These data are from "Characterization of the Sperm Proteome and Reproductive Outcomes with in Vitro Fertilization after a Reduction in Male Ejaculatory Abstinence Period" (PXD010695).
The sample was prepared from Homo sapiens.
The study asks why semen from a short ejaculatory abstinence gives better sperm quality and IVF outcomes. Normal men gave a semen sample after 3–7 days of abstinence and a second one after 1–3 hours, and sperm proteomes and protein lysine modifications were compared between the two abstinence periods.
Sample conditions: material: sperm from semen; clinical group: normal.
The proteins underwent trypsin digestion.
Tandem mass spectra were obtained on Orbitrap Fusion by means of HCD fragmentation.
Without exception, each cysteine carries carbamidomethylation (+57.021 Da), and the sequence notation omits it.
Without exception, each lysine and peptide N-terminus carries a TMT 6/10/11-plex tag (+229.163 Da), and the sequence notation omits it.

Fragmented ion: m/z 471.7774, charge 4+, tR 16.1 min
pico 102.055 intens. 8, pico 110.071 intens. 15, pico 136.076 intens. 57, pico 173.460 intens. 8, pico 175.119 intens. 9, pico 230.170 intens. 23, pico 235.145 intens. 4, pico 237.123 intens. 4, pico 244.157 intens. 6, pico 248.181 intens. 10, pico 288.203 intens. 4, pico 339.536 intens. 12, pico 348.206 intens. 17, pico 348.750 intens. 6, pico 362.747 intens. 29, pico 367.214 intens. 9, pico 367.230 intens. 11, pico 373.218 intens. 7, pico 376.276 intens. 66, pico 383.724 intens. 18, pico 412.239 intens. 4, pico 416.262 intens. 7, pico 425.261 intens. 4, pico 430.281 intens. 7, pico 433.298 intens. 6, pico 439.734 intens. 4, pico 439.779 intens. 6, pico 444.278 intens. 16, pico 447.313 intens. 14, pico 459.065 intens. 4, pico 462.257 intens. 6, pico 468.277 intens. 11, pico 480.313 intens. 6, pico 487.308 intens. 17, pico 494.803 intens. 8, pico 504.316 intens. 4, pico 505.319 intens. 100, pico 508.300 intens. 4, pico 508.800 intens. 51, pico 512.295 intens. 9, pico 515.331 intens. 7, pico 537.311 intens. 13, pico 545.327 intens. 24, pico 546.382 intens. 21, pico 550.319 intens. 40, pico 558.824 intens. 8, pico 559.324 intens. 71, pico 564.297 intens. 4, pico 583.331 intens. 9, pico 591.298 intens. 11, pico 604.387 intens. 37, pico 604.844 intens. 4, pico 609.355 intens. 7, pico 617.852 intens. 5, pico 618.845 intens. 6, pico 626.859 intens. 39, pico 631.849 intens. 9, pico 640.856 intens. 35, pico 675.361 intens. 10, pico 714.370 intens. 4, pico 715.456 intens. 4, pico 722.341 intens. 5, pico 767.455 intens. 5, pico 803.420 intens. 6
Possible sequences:
1. KHYETYVEK, almost certain
Mods: only the fixed ones; Chemical formula: C79[13C]12H141N16[15N]3O23; Theoretical neutral mass: 1883.0761 Da; Error: +2.3 ppm; Cleavages seen: 7 of 8; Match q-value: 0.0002; Protein match: Dynein axonemal heavy chain 12 (DNAH12, Q6ZR08); Protein's organism: Homo sapiens; Order not fixed by the main ion series: K1-H2
What each peak is:
pico 102.055 intens. 8 imm. E, pico 110.071 intens. 15 imm. H, pico 136.076 intens. 57 imm. Y, pico 173.460 intens. 8 unassigned, pico 175.119 intens. 9 unassigned, pico 230.170 intens. 23 cleaved tag, pico 235.145 intens. 4 unassigned, pico 237.123 intens. 4 unassigned, pico 244.157 intens. 6 y2-H2O++, pico 248.181 intens. 10 unassigned, pico 288.203 intens. 4 unassigned, pico 339.536 intens. 12 b4+++, pico 348.206 intens. 17 unassigned, pico 348.750 intens. 6 unassigned, pico 362.747 intens. 29 b2++, pico 367.214 intens. 9 unassigned, pico 367.230 intens. 11 unassigned, pico 373.218 intens. 7 b5+++, pico 376.276 intens. 66 y1, pico 383.724 intens. 18 unassigned, pico 412.239 intens. 4 unassigned, pico 416.262 intens. 7 unassigned, pico 425.261 intens. 4 unassigned, pico 430.281 intens. 7 unassigned, pico 433.298 intens. 6 unassigned, pico 439.734 intens. 4 unassigned, pico 439.779 intens. 6 unassigned, pico 444.278 intens. 16 b3++, pico 447.313 intens. 14 unassigned, pico 459.065 intens. 4 unassigned, pico 462.257 intens. 6 unassigned, pico 468.277 intens. 11 unassigned, pico 480.313 intens. 6 unassigned, pico 487.308 intens. 17 y2-H2O, pico 494.803 intens. 8 unassigned, pico 504.316 intens. 4 unassigned, pico 505.319 intens. 100 y2, pico 508.300 intens. 4 unassigned, pico 508.800 intens. 51 b4++, pico 512.295 intens. 9 unassigned, pico 515.331 intens. 7 unassigned, pico 537.311 intens. 13 unassigned, pico 545.327 intens. 24 unassigned, pico 546.382 intens. 21 unassigned, pico 550.319 intens. 40 b5-H2O++, pico 558.824 intens. 8 unassigned, pico 559.324 intens. 71 b5++, pico 564.297 intens. 4 unassigned, pico 583.331 intens. 9 unassigned, pico 591.298 intens. 11 unassigned, pico 604.387 intens. 37 y3, pico 604.844 intens. 4 unassigned, pico 609.355 intens. 7 unassigned, pico 617.852 intens. 5 unassigned, pico 618.845 intens. 6 unassigned, pico 626.859 intens. 39 unassigned, pico 631.849 intens. 9 b6-H2O++, pico 640.856 intens. 35 b6++, pico 675.361 intens. 10 unassigned, pico 714.370 intens. 4 unassigned, pico 715.456 intens. 4 unassigned, pico 722.341 intens. 5 unassigned, pico 767.455 intens. 5 y4, pico 803.420 intens. 6 unassigned